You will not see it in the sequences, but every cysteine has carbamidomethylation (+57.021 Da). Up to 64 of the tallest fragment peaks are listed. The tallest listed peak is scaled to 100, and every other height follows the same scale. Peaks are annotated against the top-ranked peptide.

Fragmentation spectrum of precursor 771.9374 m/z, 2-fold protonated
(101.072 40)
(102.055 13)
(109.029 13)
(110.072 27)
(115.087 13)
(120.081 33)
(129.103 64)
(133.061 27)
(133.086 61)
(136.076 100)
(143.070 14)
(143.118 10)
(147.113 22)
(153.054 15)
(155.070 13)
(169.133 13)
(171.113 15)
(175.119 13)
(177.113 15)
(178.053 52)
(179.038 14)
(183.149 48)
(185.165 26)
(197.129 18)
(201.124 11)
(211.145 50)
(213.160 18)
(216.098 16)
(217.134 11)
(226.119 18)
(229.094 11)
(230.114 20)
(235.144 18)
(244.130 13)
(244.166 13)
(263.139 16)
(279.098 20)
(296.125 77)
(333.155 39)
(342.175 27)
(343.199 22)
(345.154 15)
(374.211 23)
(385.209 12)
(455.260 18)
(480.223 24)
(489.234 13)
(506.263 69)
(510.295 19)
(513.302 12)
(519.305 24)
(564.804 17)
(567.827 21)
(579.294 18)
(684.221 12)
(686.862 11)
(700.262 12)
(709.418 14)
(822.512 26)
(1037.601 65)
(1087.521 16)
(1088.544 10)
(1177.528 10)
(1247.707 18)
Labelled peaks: imm Q at 101.07, y1 at 133.06, imm Y at 136.08, a2 at 143.12, b2 at 171.11, y2-NH3 at 279.10, y2 at 296.13, VDK internal at 343.20, PLY internal at 374.21, b4 at 385.21, y4-NH3 at 489.23, y4 at 506.26, b10-H2O++ at 510.30, b5 at 513.30, b10++ at 519.31, b11++ at 567.83, b8 at 822.51, b10 at 1037.60
Suggested sequence: LGVDKPVISQPLYN
ID confidence: confident, 99%
Modifications: none
Formula: C71H115N17O21
Calculated mass: 1541.8453 Da
Precursor mass error: +9.7 ppm
Explained intensity: 38%
Bonds covered: 8 of 13
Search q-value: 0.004
Order not shown by the fragments: L1-G2, V3-D4, P6-I8, S9-Q10

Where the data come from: Protein digestion was performed with trypsin. Fragmentation was carried out by HCD, with Q Exactive as the instrument.